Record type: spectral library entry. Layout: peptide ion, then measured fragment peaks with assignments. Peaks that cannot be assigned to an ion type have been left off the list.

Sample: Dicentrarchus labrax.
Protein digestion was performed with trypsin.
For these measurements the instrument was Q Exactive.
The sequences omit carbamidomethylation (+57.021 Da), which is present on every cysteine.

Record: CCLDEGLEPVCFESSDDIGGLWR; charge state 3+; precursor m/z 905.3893
197.128=0.300 (int(PV))
260.106=0.103 (int(VC))
277.119=0.112 (int(FE))
280.111=0.360 (int(CF-CO))
308.107=0.241 (int(CF))
321.068=0.224 (b2)
326.171=0.187 (int(EPV))
357.159=0.401 (int(PVC))
361.198=0.307 (y2)
434.153=0.203 (b3)
437.149=0.250 (int(CFE))
531.304=0.232 (y4)
549.180=0.256 (b4)
588.325=0.991 (y5)
633.269=0.181 (int(PVCFE))
678.222=0.146 (b5)
701.409=0.712 (y6)
735.242=0.205 (b6)
816.436=0.399 (y7)
820.331=0.120 (a7)
830.316=0.116 (b7-H2O)
848.328=0.217 (b7)
931.462=0.375 (y8)
959.359=0.178 (b8-H2O)
977.370=0.625 (b8)
1018.495=0.496 (y9)
1105.527=1.000 (y10)
1216.561=0.134 (y11-H2O)
1234.571=0.509 (y11)
1381.638=0.551 (y12)
1541.667=0.434 (y13)
Posterior probability: 99%